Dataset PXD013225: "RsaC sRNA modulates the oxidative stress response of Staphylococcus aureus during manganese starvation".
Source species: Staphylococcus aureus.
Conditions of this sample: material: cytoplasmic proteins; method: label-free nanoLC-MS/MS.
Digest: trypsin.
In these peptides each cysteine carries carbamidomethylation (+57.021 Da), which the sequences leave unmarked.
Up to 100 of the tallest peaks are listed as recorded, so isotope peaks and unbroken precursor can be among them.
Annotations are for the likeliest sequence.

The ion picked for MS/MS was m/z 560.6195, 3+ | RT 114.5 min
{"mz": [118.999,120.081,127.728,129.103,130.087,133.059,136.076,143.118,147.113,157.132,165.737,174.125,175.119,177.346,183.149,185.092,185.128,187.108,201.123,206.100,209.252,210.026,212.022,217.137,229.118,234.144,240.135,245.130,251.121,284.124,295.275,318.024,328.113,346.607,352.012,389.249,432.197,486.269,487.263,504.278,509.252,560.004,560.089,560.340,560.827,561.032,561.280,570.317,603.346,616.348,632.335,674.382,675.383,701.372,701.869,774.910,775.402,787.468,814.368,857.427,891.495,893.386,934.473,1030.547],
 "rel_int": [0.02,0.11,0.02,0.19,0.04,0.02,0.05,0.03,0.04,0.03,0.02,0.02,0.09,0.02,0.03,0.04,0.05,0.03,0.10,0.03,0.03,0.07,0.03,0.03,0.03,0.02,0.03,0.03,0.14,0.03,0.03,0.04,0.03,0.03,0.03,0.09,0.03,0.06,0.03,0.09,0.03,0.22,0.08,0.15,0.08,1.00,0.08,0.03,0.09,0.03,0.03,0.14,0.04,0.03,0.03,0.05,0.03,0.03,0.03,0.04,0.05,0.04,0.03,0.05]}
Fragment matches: y1 +R (175.12), y3 +TL (389.25), y4 +D (504.28), y5 +V (603.35), y6 +A (674.38), y7 +L (787.47), y9 +DQ (1030.55), y12(2+) +NEK (701.37), y13(2+) +F (774.91), b7 (893.39), y4-H2O (486.27), a2 (251.12), imm F (120.08), y6 iso1 (675.38), y12(2+) iso1 (701.87)
First choice: MFNEKDQLAVDTLR
ID confidence: very high, 99%
Next best: none close
Explained intensity: 25%
Bond coverage: 9 of 13